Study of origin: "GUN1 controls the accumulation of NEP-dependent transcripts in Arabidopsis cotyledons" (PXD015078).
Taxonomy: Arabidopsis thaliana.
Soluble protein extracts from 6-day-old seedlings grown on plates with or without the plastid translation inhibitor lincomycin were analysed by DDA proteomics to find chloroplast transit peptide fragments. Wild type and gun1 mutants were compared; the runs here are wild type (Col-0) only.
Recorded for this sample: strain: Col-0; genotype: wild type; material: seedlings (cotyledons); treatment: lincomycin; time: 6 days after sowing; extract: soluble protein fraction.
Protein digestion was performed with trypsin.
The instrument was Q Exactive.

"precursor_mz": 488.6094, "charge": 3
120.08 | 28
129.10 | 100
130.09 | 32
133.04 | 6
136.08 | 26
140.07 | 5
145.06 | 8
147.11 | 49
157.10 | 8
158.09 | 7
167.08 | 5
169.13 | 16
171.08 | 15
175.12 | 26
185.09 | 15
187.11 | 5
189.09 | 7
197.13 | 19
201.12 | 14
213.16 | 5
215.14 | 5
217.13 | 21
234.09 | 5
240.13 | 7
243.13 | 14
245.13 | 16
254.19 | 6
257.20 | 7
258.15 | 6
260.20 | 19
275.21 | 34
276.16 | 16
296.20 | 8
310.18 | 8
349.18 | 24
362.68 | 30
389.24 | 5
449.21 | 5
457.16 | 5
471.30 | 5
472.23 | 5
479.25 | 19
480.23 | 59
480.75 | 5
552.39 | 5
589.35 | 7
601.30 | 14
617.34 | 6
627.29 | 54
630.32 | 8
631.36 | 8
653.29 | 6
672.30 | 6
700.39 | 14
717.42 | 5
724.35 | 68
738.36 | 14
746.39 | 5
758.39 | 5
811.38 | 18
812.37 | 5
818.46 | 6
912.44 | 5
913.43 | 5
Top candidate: KKPVVTSPFMSSR
Chance of being right: 0.99
Alternatives: none
Modifications: none
Calculated monoisotopic mass: 1462.7966 Da
Mass error: +6.7 ppm
Intensity explained: 55%
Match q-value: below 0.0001
Observed mass: 1462.806 Da
Identified fragments: 120.08: immonium F | 129.10: b2++ | 157.10: internal SP-CO | 158.09: y1-NH3 | 167.08: internal SP-H2O | 169.13: internal PV-CO | 171.08: internal TS-H2O | 175.12: y1 | 185.09: internal SP | 189.09: internal TS | 197.13: internal PV | 201.12: internal VT | 245.13: y2-NH3 | 257.20: b2 | 296.20: internal PVV | 349.18: y3 | 362.68: y6++ | 480.23: y4 | 552.39: b5 | 627.29: y5 | 724.35: y6 | 811.38: y7